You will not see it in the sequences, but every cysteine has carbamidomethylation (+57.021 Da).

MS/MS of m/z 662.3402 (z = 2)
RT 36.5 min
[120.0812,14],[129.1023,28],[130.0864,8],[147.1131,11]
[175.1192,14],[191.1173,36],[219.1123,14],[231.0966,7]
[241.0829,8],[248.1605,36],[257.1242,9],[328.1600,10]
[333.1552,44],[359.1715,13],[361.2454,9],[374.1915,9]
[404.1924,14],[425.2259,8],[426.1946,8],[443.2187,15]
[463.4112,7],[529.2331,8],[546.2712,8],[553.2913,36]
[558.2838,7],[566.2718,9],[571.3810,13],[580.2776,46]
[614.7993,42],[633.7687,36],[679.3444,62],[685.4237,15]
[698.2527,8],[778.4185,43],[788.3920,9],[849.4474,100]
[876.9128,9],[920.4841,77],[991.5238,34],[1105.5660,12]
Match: AFNAAAVVHHMR (prob. 99%)
Molecular formula: C58H90N20O14S | Matched intensity: 70% | Species: Homo sapiens | Precursor neutral mass: 1322.666 Da
What each peak is:
[120.0812,14] = immonium F,[129.1023,28] = unassigned,[130.0864,8] = unassigned,[147.1131,11] = unassigned
[175.1192,14] = y1,[191.1173,36] = a2,[219.1123,14] = b2,[231.0966,7] = unassigned
[241.0829,8] = unassigned,[248.1605,36] = unassigned,[257.1242,9] = NAA internal,[328.1600,10] = NAAA internal
[333.1552,44] = b3,[359.1715,13] = unassigned,[361.2454,9] = unassigned,[374.1915,9] = VHH internal
[404.1924,14] = b4,[425.2259,8] = y7^2,[426.1946,8] = y3-NH3,[443.2187,15] = y3
[463.4112,7] = unassigned,[529.2331,8] = b6-NH3,[546.2712,8] = b6,[553.2913,36] = y10^2
[558.2838,7] = unassigned,[566.2718,9] = b11-H2O^2,[571.3810,13] = unassigned,[580.2776,46] = y4
[614.7993,42] = unassigned,[633.7687,36] = unassigned,[679.3444,62] = y5,[685.4237,15] = unassigned
[698.2527,8] = unassigned,[778.4185,43] = y6,[788.3920,9] = unassigned,[849.4474,100] = y7
[876.9128,9] = unassigned,[920.4841,77] = y8,[991.5238,34] = y9,[1105.5660,12] = y10

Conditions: Sample organism: Homo sapiens. Ion dissociation was performed by HCD.